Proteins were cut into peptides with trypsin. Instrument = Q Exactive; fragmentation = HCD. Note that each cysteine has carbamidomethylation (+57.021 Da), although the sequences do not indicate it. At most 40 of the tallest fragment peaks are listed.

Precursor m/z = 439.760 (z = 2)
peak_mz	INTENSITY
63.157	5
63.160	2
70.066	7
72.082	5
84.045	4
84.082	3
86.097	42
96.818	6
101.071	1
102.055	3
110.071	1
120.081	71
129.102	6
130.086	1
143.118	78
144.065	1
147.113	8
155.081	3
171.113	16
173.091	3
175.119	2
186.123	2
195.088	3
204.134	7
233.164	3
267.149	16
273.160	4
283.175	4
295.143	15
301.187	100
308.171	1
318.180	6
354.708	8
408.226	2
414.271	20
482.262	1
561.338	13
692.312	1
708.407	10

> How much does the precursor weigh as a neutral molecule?
First m/z − 1.00728, then × 2: 877.505 Da.

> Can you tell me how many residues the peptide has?
The peptide is 8 residues long.

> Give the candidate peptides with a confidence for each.
GLFFIPGK
Probability: 99%

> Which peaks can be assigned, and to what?
70.066  imm(P)
84.082  imm(K-NH3)
86.097  imm(L/I)
120.081  imm(F)
129.102  y1-H2O
130.086  y1-NH3
143.118  a2
147.113  y1
155.081  int. PG
171.113  b2
186.123  y2-H2O
204.134  y2
267.149  int. FF-CO
283.175  y3-H2O
295.143  int. FF
301.187  y3
318.180  b3
354.708  y6²⁺
408.226  int. LFF
414.271  y4
561.338  y5
708.407  y6

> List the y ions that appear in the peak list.
y1, y2, y3, y4, y5 and y6.

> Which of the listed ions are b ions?
b2 and b3.